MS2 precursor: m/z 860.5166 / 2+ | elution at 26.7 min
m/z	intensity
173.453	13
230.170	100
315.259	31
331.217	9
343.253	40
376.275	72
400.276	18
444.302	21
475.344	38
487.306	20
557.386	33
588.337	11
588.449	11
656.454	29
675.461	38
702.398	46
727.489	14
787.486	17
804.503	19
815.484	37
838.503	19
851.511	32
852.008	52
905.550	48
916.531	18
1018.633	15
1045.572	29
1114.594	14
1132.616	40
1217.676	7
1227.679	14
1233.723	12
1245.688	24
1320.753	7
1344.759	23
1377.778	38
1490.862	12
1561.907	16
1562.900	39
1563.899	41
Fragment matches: 230.170 cleaved tag | 315.259 a1 | 343.253 b1 | 376.275 y1 | 400.276 b2 | 475.344 y2 | 487.306 b3 | 675.461 y4 | 702.398 b5 | 787.486 a6 | 804.503 y5 | 815.484 b6 | 851.511 p-H2O²⁺ | 852.008 p-NH3²⁺ | 905.550 y6 | 916.531 b7 | 1018.633 y7 | 1045.572 b8 | 1114.594 b9-H2O | 1227.679 b10-H2O | 1233.723 y9 | 1245.688 b10 | 1320.753 y10 | 1344.759 b11 | 1377.778 y11
Candidates:
  [+229.1629]-IGSTNITESIVK[+229.1629]: 99%
PTMs: a TMT 6/10/11-plex tag on the N-terminus and a TMT 6/10/11-plex tag on K12
Error: +0.1 ppm
Intensity explained: 72%
Bonds covered: 9 of 11
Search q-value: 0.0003
Protein match: Small ribosomal subunit protein uS8c (rps8, P56801)
Organism: Arabidopsis thaliana
Observed mass: 1719.019 Da

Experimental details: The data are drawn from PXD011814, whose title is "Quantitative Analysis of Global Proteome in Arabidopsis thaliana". The sample is from Arabidopsis thaliana. Experimental condition: material: seedling. The peptides result from digestion with trypsin. Fragmentation by HCD; spectra measured on Q Exactive.